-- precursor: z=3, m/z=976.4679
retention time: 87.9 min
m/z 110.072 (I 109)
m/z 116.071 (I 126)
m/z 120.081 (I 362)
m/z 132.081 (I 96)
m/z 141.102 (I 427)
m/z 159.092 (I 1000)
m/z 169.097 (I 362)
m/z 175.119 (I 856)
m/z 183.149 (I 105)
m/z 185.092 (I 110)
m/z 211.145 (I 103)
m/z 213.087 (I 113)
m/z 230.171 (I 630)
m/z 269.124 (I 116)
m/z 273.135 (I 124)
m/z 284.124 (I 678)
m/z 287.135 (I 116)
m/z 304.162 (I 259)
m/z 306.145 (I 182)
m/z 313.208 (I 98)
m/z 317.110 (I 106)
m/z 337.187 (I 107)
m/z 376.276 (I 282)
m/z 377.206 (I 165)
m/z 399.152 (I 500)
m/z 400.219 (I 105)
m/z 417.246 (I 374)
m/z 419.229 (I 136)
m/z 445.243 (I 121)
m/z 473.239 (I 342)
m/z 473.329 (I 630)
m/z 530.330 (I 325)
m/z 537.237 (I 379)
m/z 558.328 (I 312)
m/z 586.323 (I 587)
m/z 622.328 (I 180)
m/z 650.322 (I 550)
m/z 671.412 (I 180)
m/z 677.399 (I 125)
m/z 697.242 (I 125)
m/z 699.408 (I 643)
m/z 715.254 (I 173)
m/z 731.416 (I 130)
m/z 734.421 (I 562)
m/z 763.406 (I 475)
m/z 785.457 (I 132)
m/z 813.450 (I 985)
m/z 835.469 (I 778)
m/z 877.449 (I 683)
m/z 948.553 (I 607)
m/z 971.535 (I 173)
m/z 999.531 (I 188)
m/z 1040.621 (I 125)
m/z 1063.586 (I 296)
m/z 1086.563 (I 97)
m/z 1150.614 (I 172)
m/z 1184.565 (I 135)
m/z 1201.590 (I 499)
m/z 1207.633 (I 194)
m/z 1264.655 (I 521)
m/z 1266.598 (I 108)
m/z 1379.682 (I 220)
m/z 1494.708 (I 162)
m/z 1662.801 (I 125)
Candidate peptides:
1) (+229.16)-M(+15.99)C(+57.02)LLNWSDPADDGGSDITGFIIER (0.99)
Modified residues: a TMT 6/10/11-plex tag on the N-terminus, oxidation on M1 and carbamidomethylation on C2 | Molecular formula: C123[13C]4H196N31[15N]O43S2 | Calculated mass: 2926.3680 Da | Error: +4.7 ppm | Intensity explained: 82% | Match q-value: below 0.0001 | Species: Mus musculus | Order taken from the database: W6-D8, P9-A10
Fragment matches:
ion	m/z
immonium F	120.081
PA-CO internal	141.102
immonium W	159.092
PA internal	169.097
y1	175.119
DP-CO internal	185.092
DP internal	213.087
tag ion	230.171
DPA internal	284.124
y2-NH3	287.135
y2	304.162
TGF internal	306.145
DGGS internal	317.110
b1	377.206
DPAD internal	399.152
y3-NH3	400.219
y3	417.246
ITGF internal	419.229
b2-CH4SO	473.239
y4	530.330
b2	537.237
b3-CH4SO	586.323
a3	622.328
b3	650.322
y5	677.399
b4-CH4SO	699.408
y6	734.421
b4	763.406
b5-CH4SO	813.450
y7	835.469
b5	877.449
y8	948.553
b6-CH4SO	999.531
y9	1063.586
b7-CH4SO	1086.563
y10	1150.614
b8-CH4SO	1201.590
y11	1207.633
y12	1264.655
y13	1379.682
y14	1494.708
y16	1662.801

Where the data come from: Species of origin: Mus musculus. Conditions of this sample: material: skeletal muscle. The protein sample was treated with trypsin for digestion. MS used: Q Exactive HF.